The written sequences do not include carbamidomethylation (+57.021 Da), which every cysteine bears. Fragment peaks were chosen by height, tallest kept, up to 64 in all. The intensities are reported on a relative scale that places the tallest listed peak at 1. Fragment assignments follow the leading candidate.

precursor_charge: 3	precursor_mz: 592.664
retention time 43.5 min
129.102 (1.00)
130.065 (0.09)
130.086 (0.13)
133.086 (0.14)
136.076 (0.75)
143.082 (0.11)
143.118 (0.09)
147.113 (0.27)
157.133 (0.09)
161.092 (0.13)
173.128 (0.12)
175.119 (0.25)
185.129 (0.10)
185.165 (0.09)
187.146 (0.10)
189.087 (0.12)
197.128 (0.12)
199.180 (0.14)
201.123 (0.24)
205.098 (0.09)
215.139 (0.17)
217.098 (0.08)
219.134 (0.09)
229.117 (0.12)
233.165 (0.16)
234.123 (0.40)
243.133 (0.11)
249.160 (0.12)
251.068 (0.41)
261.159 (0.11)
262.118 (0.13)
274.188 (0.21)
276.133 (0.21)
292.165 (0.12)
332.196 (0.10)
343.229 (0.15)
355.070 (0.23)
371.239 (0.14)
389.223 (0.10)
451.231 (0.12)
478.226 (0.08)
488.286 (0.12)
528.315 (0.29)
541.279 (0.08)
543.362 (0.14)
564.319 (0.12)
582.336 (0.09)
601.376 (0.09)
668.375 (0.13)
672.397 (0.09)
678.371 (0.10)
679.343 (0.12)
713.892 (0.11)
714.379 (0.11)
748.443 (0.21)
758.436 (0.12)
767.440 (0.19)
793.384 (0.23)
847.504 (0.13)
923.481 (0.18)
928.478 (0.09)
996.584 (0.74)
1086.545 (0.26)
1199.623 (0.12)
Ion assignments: 136.076 (imm. Y) | 201.123 (y2-H2O) | 219.134 (y2) | 261.159 (b5-H2O^2) | 371.239 (b3) | 668.375 (b6) | 713.892 (b13-H2O^2) | 714.379 (b13-NH3^2) | 767.440 (b7)
Peptide call: RLTPAEVKDYLASIIS, favoured
Precursor neutral mass: 1774.970 Da

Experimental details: Source species: Pocillopora acuta. Experimental condition: material: whole larvae (pool of 10); time: planula larva. Proteins were subjected to digestion with trypsin. How were the spectra acquired? On Q Exactive HF, using HCD.